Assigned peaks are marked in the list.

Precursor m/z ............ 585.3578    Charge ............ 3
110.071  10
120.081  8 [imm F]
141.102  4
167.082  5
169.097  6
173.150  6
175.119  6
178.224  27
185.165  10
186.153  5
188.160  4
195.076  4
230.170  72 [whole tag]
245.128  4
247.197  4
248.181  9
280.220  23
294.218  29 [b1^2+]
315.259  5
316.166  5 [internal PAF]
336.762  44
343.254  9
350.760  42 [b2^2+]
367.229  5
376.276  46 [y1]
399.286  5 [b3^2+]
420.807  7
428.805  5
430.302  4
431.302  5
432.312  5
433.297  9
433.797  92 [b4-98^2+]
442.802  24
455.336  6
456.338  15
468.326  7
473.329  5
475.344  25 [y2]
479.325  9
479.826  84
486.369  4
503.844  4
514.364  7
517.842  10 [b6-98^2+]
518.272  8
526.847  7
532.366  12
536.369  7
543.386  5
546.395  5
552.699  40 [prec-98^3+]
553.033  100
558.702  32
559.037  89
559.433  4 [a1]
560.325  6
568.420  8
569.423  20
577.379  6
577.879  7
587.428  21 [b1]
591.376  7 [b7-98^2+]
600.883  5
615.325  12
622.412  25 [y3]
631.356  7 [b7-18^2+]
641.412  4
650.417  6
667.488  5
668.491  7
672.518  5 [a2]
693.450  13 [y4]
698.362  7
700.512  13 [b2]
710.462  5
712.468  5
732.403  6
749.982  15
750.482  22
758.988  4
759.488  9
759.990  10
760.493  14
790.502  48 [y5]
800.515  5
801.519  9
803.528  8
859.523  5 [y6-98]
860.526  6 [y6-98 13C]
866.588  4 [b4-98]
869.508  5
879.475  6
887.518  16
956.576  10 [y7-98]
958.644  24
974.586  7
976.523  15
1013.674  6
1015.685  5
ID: [TMT6plex]-K[TMT6plex]LPS[Phospho]PAFVK[TMT6plex] 0.99
Chemical formula: C72[13C]12H140N14[15N]3O20P
Calculated monoisotopic mass: 1753.0512 Da
Error: +0.2 ppm
Matched intensity: 37%
Bonds covered: 8 of 8
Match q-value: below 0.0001
From protein: Protein TASOR 2 (Tasor2, Q5DTT3)
Position in protein: 665-673
Protein's organism: Mus musculus
Measured neutral mass: 1753.052 Da

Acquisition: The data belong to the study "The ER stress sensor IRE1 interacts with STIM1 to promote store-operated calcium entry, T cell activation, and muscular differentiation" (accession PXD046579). The biological source of the sample is Mus musculus. The sample: strain: mouse embryonic fibroblasts; material: cells; medium: 25 mM glucose medium; extract: Fe-NTA phosphopeptide enrichment; mixed genotypes: IRE1 knockout and IRE1 knockout with IRE1-HA re-expression. Peptides were produced with trypsin as the protease. Acquired on Orbitrap Fusion Lumos with HCD.